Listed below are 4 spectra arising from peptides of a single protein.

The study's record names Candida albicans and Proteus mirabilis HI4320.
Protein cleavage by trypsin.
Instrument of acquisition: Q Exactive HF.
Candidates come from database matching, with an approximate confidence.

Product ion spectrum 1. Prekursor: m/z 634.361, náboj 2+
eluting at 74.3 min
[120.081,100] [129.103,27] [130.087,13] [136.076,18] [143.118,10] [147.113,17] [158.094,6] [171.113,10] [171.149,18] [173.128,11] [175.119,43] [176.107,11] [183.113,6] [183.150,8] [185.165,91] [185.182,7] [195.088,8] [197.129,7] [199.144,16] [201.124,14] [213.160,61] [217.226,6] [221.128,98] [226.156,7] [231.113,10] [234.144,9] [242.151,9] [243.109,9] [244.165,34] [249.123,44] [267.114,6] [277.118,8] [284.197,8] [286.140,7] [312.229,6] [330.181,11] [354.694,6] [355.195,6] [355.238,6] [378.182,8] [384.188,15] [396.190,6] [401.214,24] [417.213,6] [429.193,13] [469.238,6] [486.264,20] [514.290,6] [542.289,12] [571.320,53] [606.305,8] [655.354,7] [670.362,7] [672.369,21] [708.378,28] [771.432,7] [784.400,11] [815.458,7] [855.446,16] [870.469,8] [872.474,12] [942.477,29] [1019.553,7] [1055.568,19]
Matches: {"LVLSFHGIPER": "99%"}
Fragment assignments: Imm-F (120.081), internal-GI-CO (143.118), y1-NH3 (158.094), internal-GI (171.113), internal-LS-CO (173.128), y1 (175.119), internal-LS-H2O (183.113), a2 (185.165), internal-HG (195.088), internal-LS (201.124), b2 (213.160), y6++ (354.694), y3-NH3 (384.188), y3 (401.214), y5 (571.320), y6 (708.378), y7 (855.446), y8 (942.477), y9 (1055.568)

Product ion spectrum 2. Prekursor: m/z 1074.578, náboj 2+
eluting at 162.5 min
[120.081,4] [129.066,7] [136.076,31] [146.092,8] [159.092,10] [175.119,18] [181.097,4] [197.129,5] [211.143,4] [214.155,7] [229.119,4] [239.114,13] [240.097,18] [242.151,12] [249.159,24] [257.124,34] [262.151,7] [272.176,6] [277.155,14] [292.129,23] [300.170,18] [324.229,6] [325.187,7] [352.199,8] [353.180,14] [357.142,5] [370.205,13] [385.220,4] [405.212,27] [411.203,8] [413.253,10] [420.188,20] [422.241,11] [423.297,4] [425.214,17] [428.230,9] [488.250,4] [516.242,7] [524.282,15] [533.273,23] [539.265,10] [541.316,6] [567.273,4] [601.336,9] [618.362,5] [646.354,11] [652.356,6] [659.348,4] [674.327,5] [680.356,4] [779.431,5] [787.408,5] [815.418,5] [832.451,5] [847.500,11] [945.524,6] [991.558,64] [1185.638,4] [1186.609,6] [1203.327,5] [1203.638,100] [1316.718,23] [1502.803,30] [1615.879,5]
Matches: {"LYQQIWLPDGSPLLVYSR": "99%"}
Fragment assignments: Imm-Y (136.076), Imm-W (159.092), y1 (175.119), internal-LP (211.143), internal-QI-CO (214.155), internal-QI (242.151), a2 (249.159), internal-QQ (257.124), y2 (262.151), internal-IW-CO (272.176), b2 (277.155), internal-YQ (292.129), internal-IW (300.170), internal-PLL (324.229), internal-PDGS (357.142), b3 (405.212), internal-IWL (413.253), internal-YQQ (420.188), internal-PLLV (423.297), y3 (425.214), internal-QIW (428.230), b4-NH3 (516.242), y4 (524.282), b4 (533.273), internal-QIWL (541.316), a5 (618.362), b5 (646.354), b6-NH3 (815.418), y7 (847.500), b7 (945.524), y9 (991.558), y11-H2O (1185.638), y11-NH3 (1186.609), y11 (1203.638), y12 (1316.718), y13 (1502.803), y14 (1615.879)

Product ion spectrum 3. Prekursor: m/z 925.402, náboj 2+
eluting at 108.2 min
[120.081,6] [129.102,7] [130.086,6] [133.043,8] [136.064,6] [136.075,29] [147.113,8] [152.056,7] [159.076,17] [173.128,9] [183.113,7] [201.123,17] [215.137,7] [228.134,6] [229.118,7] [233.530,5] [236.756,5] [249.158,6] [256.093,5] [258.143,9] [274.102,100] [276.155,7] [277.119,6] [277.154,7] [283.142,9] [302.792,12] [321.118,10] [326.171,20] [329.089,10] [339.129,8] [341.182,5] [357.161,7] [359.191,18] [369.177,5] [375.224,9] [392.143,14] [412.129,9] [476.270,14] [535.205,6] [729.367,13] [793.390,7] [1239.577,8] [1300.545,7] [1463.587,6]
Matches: {"TGDIYFDEC[Carbamidomethyl]C[Carbamidomethyl]LTVEK": "99%"}
Fragment assignments: Imm-F (120.081), y1-H2O (129.102), y1-NH3 (130.086), Imm-C(cam) (133.043), Imm-Y (136.075), y1 (147.113), b2 (159.076), internal-TV-CO (173.128), internal-TV-H2O (183.113), internal-TV (201.123), internal-LT (215.137), internal-DI (229.118), internal-IY-CO (249.158), b3-H2O (256.093), y2-H2O (258.143), b3 (274.102), y2 (276.155), internal-IY (277.154), b4-H2O (369.177), y3 (375.224), internal-FDE (392.143), y4 (476.270), y10 (1300.545)

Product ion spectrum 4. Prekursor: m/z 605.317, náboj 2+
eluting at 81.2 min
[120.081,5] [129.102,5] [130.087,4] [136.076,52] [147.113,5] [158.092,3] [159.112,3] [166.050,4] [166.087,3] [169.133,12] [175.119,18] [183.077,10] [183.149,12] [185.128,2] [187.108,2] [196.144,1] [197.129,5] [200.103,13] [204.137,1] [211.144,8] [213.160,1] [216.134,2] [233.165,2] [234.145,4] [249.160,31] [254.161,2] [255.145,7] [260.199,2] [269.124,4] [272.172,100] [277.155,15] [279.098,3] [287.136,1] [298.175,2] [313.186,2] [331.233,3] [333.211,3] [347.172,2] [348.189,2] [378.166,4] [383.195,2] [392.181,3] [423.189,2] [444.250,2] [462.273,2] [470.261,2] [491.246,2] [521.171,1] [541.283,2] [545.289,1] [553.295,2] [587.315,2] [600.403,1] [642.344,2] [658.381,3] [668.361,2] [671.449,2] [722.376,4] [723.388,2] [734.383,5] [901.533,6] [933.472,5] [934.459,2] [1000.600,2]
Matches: {"YLAQFLSDPR": "99%"}
Fragment assignments: Imm-F (120.081), Imm-Y (136.076), y1-NH3 (158.092), y1 (175.119), internal-LA (185.128), internal-AQ (200.103), a2 (249.160), y2-H2O (254.161), y2-NH3 (255.145), y2 (272.172), b2 (277.155), internal-LAQ (313.186), internal-AQF (347.172), b3 (348.189), y5 (587.315), y6 (734.383), y8 (933.472)
Probable co-eluting peptide: IPVTEAGLVAIK, 2+, precursor 605.87. Ions: y1 (147.113), b2 (211.144), y2 (260.199), y3 (331.233), b7 (668.361), y7 (671.449), y9 (901.533), y10 (1000.600)

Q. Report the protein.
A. Ferrochelatase (hemH, B4F1Q1, Proteus mirabilis).

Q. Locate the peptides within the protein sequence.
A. YLAQFLSDPR (27-36), LYQQIWLPDGSPLLVYSR (64-81), LVLSFHGIPER (189-199), TGDIYFDECCLTVEK (203-217).

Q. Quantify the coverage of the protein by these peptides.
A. 54 of 322 residues covered (17%).